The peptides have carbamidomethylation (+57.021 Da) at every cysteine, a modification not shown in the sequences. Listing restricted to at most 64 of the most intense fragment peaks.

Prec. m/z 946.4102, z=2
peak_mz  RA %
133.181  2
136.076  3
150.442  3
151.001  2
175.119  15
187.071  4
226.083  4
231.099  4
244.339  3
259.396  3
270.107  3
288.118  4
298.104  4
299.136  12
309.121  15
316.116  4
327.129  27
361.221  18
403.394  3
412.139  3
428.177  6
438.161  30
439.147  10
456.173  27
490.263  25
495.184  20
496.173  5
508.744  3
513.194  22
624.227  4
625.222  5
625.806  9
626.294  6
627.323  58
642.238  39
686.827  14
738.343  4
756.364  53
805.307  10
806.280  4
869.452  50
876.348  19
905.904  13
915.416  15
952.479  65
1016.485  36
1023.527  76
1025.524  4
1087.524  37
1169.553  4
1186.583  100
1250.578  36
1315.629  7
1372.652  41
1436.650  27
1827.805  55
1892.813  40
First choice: [Gln->pyro-Glu]-QNTEGEYAM[Oxidation]LEHESVR, probability 0.99
Formula: C78H118N22O31S
Mass error: +0.2 ppm
Explained intensity: 78%
Taxon: Trichoplusia ni
Ion assignments:
- immonium Y, 136.076
- y1, 175.119
- internal-EG, 187.071
- b2, 226.083
- internal-TE, 231.099
- internal-TEG-H2O, 270.107
- internal-TEG, 288.118
- internal-EGE-H2O, 298.104
- a3, 299.136
- b3-H2O, 309.121
- internal-EGE, 316.116
- b3, 327.129
- y3, 361.221
- a4, 428.177
- b4-H2O, 438.161
- b4-NH3, 439.147
- b4, 456.173
- y4, 490.263
- b5-H2O, 495.184
- b5-NH3, 496.173
- y8 2+, 508.744
- b5, 513.194
- b6-H2O, 624.227
- y10 2+, 625.806
- y5, 627.323
- b6, 642.238
- y6, 756.364
- b7, 805.307
- y7, 869.452
- b8, 876.348
- y8, 1016.485
- y9-CH4SO, 1023.527
- y9, 1087.524
- y10-CH4SO, 1186.583
- y10, 1250.578
- y11-CH4SO, 1315.629
- y12-CH4SO, 1372.652
- y12, 1436.650

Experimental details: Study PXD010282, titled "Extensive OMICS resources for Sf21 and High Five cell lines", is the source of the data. The study's record names Spodoptera frugiperda and Trichoplusia ni. Sample conditions: strain: High Five; material: cells; extract: tryptic peptides, high pH reversed-phase prefractionated; method: MaxQuant Andromeda peak list, HCD FTMS. Protease for the digest: trypsin. Fragments with a clear isotope pattern were recalculated as singly charged ions.